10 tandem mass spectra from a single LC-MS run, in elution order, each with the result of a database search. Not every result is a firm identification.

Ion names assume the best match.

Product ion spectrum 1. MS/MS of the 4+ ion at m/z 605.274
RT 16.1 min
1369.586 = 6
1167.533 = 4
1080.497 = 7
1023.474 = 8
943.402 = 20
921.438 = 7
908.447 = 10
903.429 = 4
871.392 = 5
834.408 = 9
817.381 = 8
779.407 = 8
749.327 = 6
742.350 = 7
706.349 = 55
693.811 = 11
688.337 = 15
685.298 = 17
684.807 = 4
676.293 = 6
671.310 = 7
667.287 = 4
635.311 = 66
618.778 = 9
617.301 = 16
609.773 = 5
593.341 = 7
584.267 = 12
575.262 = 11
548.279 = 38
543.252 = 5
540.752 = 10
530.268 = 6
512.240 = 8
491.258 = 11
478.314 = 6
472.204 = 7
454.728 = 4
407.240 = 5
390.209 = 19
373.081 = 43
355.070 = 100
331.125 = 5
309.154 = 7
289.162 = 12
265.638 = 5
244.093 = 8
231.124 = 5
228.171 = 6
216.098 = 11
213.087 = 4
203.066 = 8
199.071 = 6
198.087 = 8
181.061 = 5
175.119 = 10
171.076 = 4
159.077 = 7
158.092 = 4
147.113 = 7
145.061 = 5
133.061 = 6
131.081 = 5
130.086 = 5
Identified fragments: {"y1 +R": 175.119, "y3 +GG": 289.162, "y4 +T": 390.209, "y5 +T": 491.258, "y6 +G": 548.279, "y7 +S": 635.311, "y8 +A": 706.349, "y9 +Q": 834.408, "y10 +S": 921.438, "b2 +VK": 228.171, "b4 +HL": 478.314, "b5 +D": 593.341, "b7 +GE": 779.407, "b8 +E": 908.447, "b8^2": 454.728, "b9 +D": 1023.474, "b9^2": 512.240, "b10 +G": 1080.497, "b10^2": 540.752, "b11 +S": 1167.533, "b11^2": 584.267, "b13 +SD": 1369.586, "b13^2": 685.298, "b14^2 +Q": 749.327, "y1-NH3": 158.092, "y6-H2O": 530.268, "y6-H2O^2": 265.638, "y7-H2O": 617.301, "y7-H2O^2": 309.154, "y8-H2O": 688.337, "y9-NH3": 817.381, "y10-H2O": 903.429, "b11-H2O^2": 575.262, "b12-H2O^2": 618.778, "b13-H2O^2": 676.293, "int AS-CO": 131.081, "int GS": 145.061, "int AS": 159.077, "int QS-H2O": 198.087, "int SD": 203.066, "int QS": 216.098, "int DQ": 244.093, "int SDQ": 331.125}
Best match: VKHLDGEEDGSSDQSQASGTTGGR (0.99)
Organism: Homo sapiens
Observed mass: 2417.067 Da
Order not fixed by the main ion series: V1-K2, H3-L4, G6-E7, S12-D13

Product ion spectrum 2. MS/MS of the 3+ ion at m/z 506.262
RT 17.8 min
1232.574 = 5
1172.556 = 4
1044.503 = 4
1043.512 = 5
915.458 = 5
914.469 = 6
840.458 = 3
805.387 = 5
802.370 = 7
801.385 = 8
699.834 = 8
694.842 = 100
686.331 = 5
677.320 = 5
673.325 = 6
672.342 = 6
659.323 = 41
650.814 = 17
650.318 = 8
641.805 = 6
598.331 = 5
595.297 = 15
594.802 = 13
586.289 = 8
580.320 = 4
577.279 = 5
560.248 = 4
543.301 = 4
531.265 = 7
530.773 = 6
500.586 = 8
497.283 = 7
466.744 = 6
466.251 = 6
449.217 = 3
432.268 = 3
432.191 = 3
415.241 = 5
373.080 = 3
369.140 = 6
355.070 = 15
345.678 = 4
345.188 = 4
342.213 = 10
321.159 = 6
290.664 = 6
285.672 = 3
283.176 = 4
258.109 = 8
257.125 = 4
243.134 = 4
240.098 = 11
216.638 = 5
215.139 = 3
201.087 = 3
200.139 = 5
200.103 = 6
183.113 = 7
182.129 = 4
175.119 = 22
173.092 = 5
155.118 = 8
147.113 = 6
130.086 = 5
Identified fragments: {"y1 +R": 175.119, "y3 +TR": 432.268, "y3^2": 216.638, "y5^2 +EQ[Deamidated]": 345.678, "y7^2 +LE": 466.744, "y8^2 +E": 531.265, "y9^2 +Q": 595.297, "y10^2 +Q": 659.323, "y11^2 +A": 694.842, "b2 +KA": 200.139, "y3-NH3": 415.241, "y4-H2O": 543.301, "y5-H2O": 672.342, "y5-NH3": 673.325, "y6-H2O": 801.385, "y6-NH3": 802.370, "y7-H2O": 914.469, "y7-NH3": 915.458, "y8-H2O": 1043.512, "y8-NH3": 1044.503, "y9-NH3": 1172.556, "y9-H2O^2": 586.289, "y10-H2O^2": 650.318, "y10-NH3^2": 650.814, "y11-NH3^2": 686.331, "b2-H2O": 182.129, "b2-NH3": 183.113, "parent-NH3^3": 500.586, "int AQ": 200.103, "int EL-CO": 215.139, "int QE-H2O": 240.098, "int EL": 243.134, "int QQ": 257.125, "int QE": 258.109}
Best match: KAQQELEEQ[Deamidated]TRR (0.45) or KAQQ[Deamidated]ELEEQTRR (0.35) or KAQ[Deamidated]QELEEQTRR (0.20)
Localization is not certain.
Organism: Homo sapiens
Observed mass: 1515.764 Da

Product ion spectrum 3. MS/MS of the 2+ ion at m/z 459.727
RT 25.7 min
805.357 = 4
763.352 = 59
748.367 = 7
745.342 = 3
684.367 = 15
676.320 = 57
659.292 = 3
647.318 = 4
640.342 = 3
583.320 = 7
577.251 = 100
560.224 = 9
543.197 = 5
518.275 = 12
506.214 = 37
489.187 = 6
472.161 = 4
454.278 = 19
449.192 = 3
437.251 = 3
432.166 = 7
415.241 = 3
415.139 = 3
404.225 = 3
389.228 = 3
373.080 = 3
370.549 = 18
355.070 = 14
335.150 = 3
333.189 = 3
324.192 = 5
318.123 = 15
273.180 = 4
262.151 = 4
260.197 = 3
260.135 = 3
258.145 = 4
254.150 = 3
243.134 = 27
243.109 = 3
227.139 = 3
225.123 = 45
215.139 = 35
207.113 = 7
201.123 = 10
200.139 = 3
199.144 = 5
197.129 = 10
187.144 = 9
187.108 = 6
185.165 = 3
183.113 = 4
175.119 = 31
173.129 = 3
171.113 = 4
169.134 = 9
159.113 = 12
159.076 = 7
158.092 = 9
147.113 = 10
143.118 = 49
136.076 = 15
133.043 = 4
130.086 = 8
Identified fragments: {"y1 +R": 175.119, "y2 +C[Carbamidomethyl]": 335.150, "y3 +N": 449.192, "y4 +G": 506.214, "y5 +A": 577.251, "y6 +V": 676.320, "y7 +S": 763.352, "b2 +[Acetyl]-LS": 243.134, "y1-NH3": 158.092, "y2-NH3": 318.123, "y3-NH3": 432.166, "y4-NH3": 489.187, "y5-NH3": 560.224, "y6-NH3": 659.292, "y7-H2O": 745.342, "b2-H2O": 225.123, "b3-H2O": 324.192, "a2": 215.139, "int VA-CO": 143.118, "int SV-CO": 159.113, "int VA": 171.113, "int SV": 187.108, "int AGN": 243.109, "int SVA": 258.145, "imm(C(cam))": 133.043}
Best match: [Acetyl]-LSVAGNC[Carbamidomethyl]R (0.99)
Organism: Homo sapiens
Observed mass: 917.439 Da
Order not fixed by the main ion series: none

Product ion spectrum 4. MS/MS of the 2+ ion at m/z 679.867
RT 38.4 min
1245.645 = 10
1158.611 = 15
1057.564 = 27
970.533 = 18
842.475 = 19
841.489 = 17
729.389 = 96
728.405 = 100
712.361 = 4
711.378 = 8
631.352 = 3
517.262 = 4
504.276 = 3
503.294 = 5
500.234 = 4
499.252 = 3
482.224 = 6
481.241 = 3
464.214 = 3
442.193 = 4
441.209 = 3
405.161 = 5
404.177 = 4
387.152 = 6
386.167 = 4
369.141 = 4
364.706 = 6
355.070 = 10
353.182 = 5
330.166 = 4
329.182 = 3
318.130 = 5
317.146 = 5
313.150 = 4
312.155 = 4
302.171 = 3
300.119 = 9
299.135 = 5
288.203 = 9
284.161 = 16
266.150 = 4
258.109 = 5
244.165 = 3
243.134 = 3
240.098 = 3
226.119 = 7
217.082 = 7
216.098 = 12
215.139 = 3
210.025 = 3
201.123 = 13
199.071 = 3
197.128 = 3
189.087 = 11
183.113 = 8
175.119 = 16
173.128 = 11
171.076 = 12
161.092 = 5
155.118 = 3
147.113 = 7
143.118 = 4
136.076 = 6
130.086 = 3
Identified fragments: {"y1 +R": 175.119, "y2 +I": 288.203, "y4 +SQ": 503.294, "y6 +PQ[Deamidated]": 729.389, "y7 +I": 842.475, "y8 +Q": 970.533, "y9 +S": 1057.564, "y10 +T": 1158.611, "y11 +S": 1245.645, "b2 +LS": 201.123, "b3 +T": 302.171, "b5 +SQ": 517.262, "y6-H2O": 711.378, "y6-NH3": 712.361, "b2-H2O": 183.113, "b3-H2O": 284.161, "b5-H2O": 499.252, "b5-NH3": 500.234, "a2": 173.128, "int ST-CO": 161.092, "int ST-H2O": 171.076, "int ST": 189.087, "int Q[Deamidated]S-H2O": 199.071, "int SQ": 216.098, "int Q[Deamidated]S": 217.082, "int TSQ-H2O": 299.135, "int TSQ": 317.146, "int SQI": 329.182, "int STSQ": 404.177, "int PQ[Deamidated]SQ": 442.193}
Best match: LSTSQIPQ[Deamidated]SQIR (0.50) or LSTSQIPQSQ[Deamidated]IR (0.25) or LSTSQ[Deamidated]IPQSQIR (0.20)
Localization is not certain.
Organism: Homo sapiens
Observed mass: 1357.719 Da

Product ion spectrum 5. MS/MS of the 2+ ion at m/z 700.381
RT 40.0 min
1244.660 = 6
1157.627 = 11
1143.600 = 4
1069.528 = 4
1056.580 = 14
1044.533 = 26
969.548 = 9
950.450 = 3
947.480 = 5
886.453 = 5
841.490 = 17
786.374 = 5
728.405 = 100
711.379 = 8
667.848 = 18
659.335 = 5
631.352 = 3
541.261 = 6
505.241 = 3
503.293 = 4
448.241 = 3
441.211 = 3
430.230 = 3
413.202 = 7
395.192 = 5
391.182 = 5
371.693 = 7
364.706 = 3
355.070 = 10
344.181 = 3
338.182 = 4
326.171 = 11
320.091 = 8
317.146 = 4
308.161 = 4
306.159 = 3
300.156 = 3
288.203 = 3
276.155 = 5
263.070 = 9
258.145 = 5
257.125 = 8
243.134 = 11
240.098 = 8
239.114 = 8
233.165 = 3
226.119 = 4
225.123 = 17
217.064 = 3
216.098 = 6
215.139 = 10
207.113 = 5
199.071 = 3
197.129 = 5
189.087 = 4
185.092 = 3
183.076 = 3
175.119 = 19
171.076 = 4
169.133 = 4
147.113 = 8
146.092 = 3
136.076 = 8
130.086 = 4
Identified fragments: {"y1 +R": 175.119, "y2 +I": 288.203, "y4 +SQ": 503.293, "y5 +Q": 631.352, "y6 +P": 728.405, "y6^2": 364.706, "y7 +I": 841.490, "y8 +Q": 969.548, "y9 +S": 1056.580, "y10 +T": 1157.627, "y11 +S": 1244.660, "b2 +[Acetyl]-LS": 243.134, "b3 +T": 344.181, "y6-NH3": 711.379, "b2-H2O": 225.123, "b3-H2O": 326.171, "b4-H2O": 413.202, "b5-H2O": 541.261, "a2": 215.139, "int ST-H2O": 171.076, "int ST": 189.087, "int SQ": 216.098, "int PQ": 226.119, "int TSQ": 317.146, "int TSQI": 430.230, "int PQSQ": 441.211}
Best match: [Acetyl]-LSTSQIPQSQIR (0.99)
Organism: Homo sapiens
Observed mass: 1398.747 Da
Order not fixed by the main ion series: S9-Q10

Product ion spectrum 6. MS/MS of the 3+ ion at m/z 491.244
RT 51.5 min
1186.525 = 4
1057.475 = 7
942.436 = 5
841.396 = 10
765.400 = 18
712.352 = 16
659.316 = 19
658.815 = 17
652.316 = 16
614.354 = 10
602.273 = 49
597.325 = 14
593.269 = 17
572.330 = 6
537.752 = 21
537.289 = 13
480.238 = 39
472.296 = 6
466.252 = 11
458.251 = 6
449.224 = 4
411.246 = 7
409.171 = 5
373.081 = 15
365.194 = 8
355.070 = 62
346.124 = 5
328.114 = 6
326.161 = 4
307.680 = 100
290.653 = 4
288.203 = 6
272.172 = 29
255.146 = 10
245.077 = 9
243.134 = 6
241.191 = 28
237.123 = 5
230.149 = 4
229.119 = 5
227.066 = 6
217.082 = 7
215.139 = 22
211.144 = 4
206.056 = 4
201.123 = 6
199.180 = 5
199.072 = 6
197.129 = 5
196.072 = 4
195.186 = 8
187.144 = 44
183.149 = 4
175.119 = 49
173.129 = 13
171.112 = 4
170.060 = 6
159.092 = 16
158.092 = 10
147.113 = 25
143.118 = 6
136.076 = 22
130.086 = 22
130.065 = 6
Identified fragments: {"y1 +R": 175.119, "y2 +P": 272.172, "y4 +WR": 614.354, "y4^2": 307.680, "y5^2 +D": 365.194, "y7^2 +TE": 480.238, "y8^2 +D": 537.752, "y9^2 +E": 602.273, "y10^2 +I": 658.815, "y1-NH3": 158.092, "y2-NH3": 255.146, "y3-NH3": 411.246, "y4-NH3": 597.325, "y5-NH3": 712.352, "y6-NH3": 841.396, "y7-NH3": 942.436, "y8-NH3": 1057.475, "y9-H2O^2": 593.269, "a2": 241.191, "int DT-H2O": 199.072, "int IE-CO": 215.139, "int DT": 217.082, "int ED-H2O": 227.066, "int IE": 243.134, "int ED": 245.077, "int EDT-H2O": 328.114, "int EDT": 346.124, "imm(W)": 159.092, "y10^2 iso1": 659.316}
Best match: [Acetyl]-LIEDTEDWRPR (0.99)
Organism: Homo sapiens
Observed mass: 1470.710 Da
Order not fixed by the main ion series: T5-E6, W8-R9

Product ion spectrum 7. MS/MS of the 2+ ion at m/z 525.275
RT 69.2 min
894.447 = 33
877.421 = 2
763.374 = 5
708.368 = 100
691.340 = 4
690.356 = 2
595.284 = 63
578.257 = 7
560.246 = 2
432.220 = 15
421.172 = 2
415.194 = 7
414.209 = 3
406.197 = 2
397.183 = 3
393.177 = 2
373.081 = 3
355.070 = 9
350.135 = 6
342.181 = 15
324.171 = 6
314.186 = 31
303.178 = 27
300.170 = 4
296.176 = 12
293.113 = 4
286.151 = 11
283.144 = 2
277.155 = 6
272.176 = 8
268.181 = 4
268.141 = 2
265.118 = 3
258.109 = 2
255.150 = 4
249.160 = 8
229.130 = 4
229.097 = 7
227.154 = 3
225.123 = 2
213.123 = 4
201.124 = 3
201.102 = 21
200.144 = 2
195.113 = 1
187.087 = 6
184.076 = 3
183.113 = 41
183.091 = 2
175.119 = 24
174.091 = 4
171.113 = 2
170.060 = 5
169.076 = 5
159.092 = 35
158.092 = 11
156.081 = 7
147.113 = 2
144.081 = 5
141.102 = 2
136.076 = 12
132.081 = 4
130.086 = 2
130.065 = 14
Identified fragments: {"y1 +R": 175.119, "y3 +GA": 303.178, "y4 +E": 432.220, "y5 +Y": 595.284, "y6 +L": 708.368, "y7 +W": 894.447, "b2 +[Acetyl]-LW": 342.181, "y1-NH3": 158.092, "y2-NH3": 229.130, "y3-NH3": 286.151, "y4-H2O": 414.209, "y4-NH3": 415.194, "y5-NH3": 578.257, "y6-H2O": 690.356, "y6-NH3": 691.340, "y7-NH3": 877.421, "b2-H2O": 324.171, "a2": 314.186, "int LY-CO": 249.160, "int EGA": 258.109, "int YE-CO": 265.118, "int WL-CO": 272.176, "int LY": 277.155, "int YE": 293.113, "int WL": 300.170, "int YEG": 350.135, "int LYE": 406.197, "int YEGA": 421.172, "imm(Y)": 136.076, "imm(W)": 159.092}
Best match: [Acetyl]-LWLYEGAR (0.99)
Organism: Homo sapiens
Observed mass: 1048.535 Da
Order not fixed by the main ion series: G6-A7

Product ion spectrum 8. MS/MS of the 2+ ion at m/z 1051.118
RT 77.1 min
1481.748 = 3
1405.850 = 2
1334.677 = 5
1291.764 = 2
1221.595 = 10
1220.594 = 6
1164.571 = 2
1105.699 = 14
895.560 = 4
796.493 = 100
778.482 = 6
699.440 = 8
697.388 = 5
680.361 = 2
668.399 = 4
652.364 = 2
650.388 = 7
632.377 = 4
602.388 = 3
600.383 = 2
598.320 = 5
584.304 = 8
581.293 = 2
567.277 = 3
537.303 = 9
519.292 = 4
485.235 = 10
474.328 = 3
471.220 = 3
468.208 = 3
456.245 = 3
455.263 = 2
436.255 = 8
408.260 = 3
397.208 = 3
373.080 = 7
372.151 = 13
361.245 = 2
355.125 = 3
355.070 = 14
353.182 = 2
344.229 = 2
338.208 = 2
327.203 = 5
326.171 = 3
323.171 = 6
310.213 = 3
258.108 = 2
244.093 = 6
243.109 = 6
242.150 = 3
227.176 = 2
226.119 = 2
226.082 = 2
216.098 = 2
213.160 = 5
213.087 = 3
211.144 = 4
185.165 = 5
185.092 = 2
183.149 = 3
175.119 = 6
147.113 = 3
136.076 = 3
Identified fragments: {"y1 +K": 147.113, "y3 +TI": 361.245, "y4 +L": 474.328, "y5 +Q": 602.388, "y6 +P": 699.440, "y7 +P": 796.493, "y8 +V": 895.560, "y10 +PL": 1105.699, "y12 +AD": 1291.764, "b2 +LV": 213.160, "b3 +N": 327.203, "b4 +Q[Deamidated]": 456.245, "b5 +Q": 584.304, "b6 +L": 697.388, "y7-H2O": 778.482, "b5-NH3": 567.277, "b6-NH3": 680.361, "a2": 185.165, "int PL-CO": 183.149, "int DP-CO": 185.092, "int PL": 211.144, "int DP": 213.087, "int NQ[Deamidated]-CO": 216.098, "int PQ": 226.119, "int LL": 227.176, "int QL": 242.150, "int NQ[Deamidated]": 244.093, "int Q[Deamidated]Q": 258.108, "int PLV": 310.213, "int PPQ": 323.171, "int DPL": 326.171, "int NQ[Deamidated]Q": 372.151, "int LADP": 397.208, "int PPQL": 436.255, "int VNQ[Deamidated]Q": 471.220, "int NQ[Deamidated]QL": 485.235, "int PPQLT": 537.303, "int PLVPPQ": 632.377, "int PPQLTI": 650.388}
Best match: LVNQ[Deamidated]QLLADPLVPPQLTIK (0.60) or LVNQQ[Deamidated]LLADPLVPPQLTIK (0.30)
Localization is not certain.
Organism: Homo sapiens
Observed mass: 2100.221 Da

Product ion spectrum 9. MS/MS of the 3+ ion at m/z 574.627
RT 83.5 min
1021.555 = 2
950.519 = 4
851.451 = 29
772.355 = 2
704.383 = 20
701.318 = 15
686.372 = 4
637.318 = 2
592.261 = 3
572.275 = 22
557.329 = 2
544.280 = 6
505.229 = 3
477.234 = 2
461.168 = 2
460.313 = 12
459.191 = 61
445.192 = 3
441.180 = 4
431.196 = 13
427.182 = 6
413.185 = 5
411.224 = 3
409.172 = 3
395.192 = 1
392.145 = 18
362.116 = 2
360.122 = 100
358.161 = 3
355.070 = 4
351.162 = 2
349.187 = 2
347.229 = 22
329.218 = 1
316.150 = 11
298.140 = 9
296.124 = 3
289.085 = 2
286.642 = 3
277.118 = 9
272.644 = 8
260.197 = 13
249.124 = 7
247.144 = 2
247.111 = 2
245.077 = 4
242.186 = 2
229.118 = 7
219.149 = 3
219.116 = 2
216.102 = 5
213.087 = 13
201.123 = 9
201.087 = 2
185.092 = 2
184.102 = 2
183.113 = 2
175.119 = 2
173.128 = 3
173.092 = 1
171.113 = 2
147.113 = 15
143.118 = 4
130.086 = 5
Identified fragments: {"y1 +K": 147.113, "y2 +L": 260.197, "y3 +S": 347.229, "y4 +L": 460.313, "y6 +ED": 704.383, "y7 +F": 851.451, "y8 +V": 950.519, "y9 +A": 1021.555, "b3 +[Acetyl]-ADM": 360.122, "b4 +V": 459.191, "b5 +I": 572.275, "b6 +E": 701.318, "b7 +A": 772.355, "y1-NH3": 130.086, "y2-H2O": 242.186, "y3-H2O": 329.218, "y5-H2O": 557.329, "y6-H2O": 686.372, "b4-H2O": 441.180, "a2": 201.087, "a4": 431.196, "a5": 544.280, "int AV-CO": 143.118, "int AV": 171.113, "int LS-CO": 173.128, "int LS-H2O": 183.113, "int LS": 201.123, "int VF-CO": 219.149, "int DL": 229.118, "int ED": 245.077, "int VF": 247.144, "int FE-CO": 249.124, "int FE": 277.118, "int DLS-H2O": 298.140, "int DLS": 316.150, "int EDL": 358.161, "int FED": 392.145, "int EDLS": 445.192, "int FEDL": 505.229}
Best match: [Acetyl]-ADMVIEAVFEDLSLK (0.99)
Organism: Homo sapiens
Observed mass: 1720.859 Da
Order not fixed by the main ion series: A1-M3, E10-D11

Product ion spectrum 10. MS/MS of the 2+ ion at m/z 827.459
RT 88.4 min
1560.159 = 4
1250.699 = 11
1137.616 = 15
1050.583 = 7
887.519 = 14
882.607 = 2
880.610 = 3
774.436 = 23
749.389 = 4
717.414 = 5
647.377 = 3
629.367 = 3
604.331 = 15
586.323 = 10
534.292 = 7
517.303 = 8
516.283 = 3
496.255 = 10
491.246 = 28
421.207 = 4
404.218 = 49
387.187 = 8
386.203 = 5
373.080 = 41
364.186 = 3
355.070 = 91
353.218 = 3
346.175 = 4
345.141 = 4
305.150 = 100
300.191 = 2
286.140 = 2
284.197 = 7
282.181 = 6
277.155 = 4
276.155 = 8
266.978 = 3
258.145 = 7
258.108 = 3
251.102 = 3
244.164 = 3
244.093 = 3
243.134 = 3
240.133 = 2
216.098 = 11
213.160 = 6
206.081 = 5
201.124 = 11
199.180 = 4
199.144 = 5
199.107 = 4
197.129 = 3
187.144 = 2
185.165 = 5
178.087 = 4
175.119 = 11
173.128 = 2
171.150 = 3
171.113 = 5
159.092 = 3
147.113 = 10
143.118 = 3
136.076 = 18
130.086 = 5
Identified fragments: {"y1 +K": 147.113, "y2 +E": 276.155, "y4 +SQ": 491.246, "y6 +LL": 717.414, "y7 +G": 774.436, "y8 +L": 887.519, "y10 +SY": 1137.616, "b1 +[Acetyl]-Y": 206.081, "b2 +V": 305.150, "b3 +V": 404.218, "b4 +L": 517.303, "b5 +S": 604.331, "b9": 1050.583, "b11 +LS": 1250.699, "y1-NH3": 130.086, "y2-H2O": 258.145, "y3-NH3": 387.187, "b3-H2O": 386.203, "b5-H2O": 586.323, "b6-H2O": 749.389, "a1": 178.087, "a2": 277.155, "int LG-CO": 143.118, "int LG": 171.113, "int VV-CO": 171.150, "int LS-CO": 173.128, "int VL-CO": 185.165, "int VV": 199.144, "int LS": 201.124, "int VL": 213.160, "int SQ": 216.098, "int SY": 251.102, "int QE": 258.108, "int VLS-H2O": 282.181, "int LGL": 284.197, "int VLS": 300.191, "int SQE": 345.141, "int LSY-H2O": 346.175, "int LSY": 364.186, "int SYLG": 421.207, "imm(Y)": 136.076}
Best match: [Acetyl]-YVVLSYLGLLSQEK (0.99)
Organism: Homo sapiens
Observed mass: 1652.903 Da
Order not fixed by the main ion series: none

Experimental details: Derived from Homo sapiens. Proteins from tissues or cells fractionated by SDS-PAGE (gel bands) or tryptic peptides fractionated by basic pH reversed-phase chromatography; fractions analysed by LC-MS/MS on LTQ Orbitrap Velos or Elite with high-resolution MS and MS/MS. Protease used: trypsin. Fragment ions were generated by HCD.